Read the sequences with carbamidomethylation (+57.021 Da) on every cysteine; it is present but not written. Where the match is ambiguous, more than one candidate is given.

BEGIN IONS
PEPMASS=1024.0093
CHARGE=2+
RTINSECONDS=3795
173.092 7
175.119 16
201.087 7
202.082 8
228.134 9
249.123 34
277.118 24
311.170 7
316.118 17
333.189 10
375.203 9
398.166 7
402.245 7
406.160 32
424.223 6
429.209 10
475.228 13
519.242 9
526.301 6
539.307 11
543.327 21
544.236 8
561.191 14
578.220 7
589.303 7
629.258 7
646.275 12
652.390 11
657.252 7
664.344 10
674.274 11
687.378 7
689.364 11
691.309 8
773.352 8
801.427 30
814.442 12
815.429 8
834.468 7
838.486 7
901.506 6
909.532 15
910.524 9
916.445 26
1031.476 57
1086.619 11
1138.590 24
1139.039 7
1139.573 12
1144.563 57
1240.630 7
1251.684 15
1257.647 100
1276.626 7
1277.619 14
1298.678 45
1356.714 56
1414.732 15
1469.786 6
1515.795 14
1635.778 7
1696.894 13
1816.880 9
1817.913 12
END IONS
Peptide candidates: {"FDSNNLVLIDDNGSPLGTR": "very strong, 99%"}
Modifications: none
Chemical formula: C87H139N25O32
Monoisotopic mass: 2046.0018 Da
Backbone bonds with an ion: 11 of 18
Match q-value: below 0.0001
Order taken from the database: F1-N5, G13-S14, P15-L16, G17-T18
Fragment matches: y1 (175.12), y3 (333.19), y5 (543.33), y7 (687.38), y8 (801.43), y9 (916.45), y10 (1031.48), y11 (1144.56), y12 (1257.65), y13 (1356.71), y14 (1469.79), b5 (578.22), b6 (691.31), y5-NH3 (526.30), y12-NH3 (1240.63), b5-NH3 (561.19), b6-NH3 (674.27), b7-NH3 (773.35), internal SN (202.08), internal NL (228.13), internal SNNL (429.21)

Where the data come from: Source species: Drosophila melanogaster. Conditions of this sample: material: flight muscle. The peptides result from digestion with trypsin. The spectra come from Q Exactive HF, and fragmentation was by HCD.